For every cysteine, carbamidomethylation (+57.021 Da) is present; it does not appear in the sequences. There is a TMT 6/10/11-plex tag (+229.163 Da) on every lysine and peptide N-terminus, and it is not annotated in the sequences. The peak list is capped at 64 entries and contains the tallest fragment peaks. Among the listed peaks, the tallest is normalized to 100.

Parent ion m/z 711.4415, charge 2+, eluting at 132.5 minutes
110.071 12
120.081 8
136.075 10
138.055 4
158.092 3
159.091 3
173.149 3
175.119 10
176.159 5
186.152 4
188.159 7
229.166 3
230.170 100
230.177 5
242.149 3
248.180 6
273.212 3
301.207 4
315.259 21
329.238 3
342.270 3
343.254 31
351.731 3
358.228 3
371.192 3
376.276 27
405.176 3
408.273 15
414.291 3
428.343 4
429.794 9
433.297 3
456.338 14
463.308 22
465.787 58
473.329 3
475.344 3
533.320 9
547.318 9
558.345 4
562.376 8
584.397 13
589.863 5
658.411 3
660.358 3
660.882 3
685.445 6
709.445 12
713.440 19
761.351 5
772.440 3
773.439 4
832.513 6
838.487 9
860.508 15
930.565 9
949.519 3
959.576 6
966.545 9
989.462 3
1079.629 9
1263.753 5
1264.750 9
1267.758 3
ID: IIQEFVSK [very high, 99%]
Formula: C61[13C]8H114N12[15N]2O17; Share of listed intensity explained: 57%; Backbone bonds with an ion: 7 of 7; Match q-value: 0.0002; Order not shown by the fragments: none
Ion assignments: tag ion (230.170); b(1) (343.254); y(1) (376.276); y(2) (463.308); a(1) (315.259); b(4) (713.440); b(5) (860.508); b(2) (456.338); b(3) (584.397); y(4) (709.445); y(7) (1079.629); y(6) (966.545); y(5) (838.487); F immonium (120.081); y(3) (562.376); b(6) (959.576); a(4) (685.445); a(5) (832.513); a(2) (428.343); internal-QEF (405.176); internal-IQE (371.192); y(6)-17 (949.519)

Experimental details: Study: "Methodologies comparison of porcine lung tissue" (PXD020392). The sample was obtained from Sus scrofa domesticus. Recorded for this sample: material: lung tissue; tmt mix: control and hydrogen sulfide inhalation lung samples; fraction: fraction 4. The proteins had been digested by trypsin. The instrument was Orbitrap Fusion Lumos, and the fragmentation method was HCD.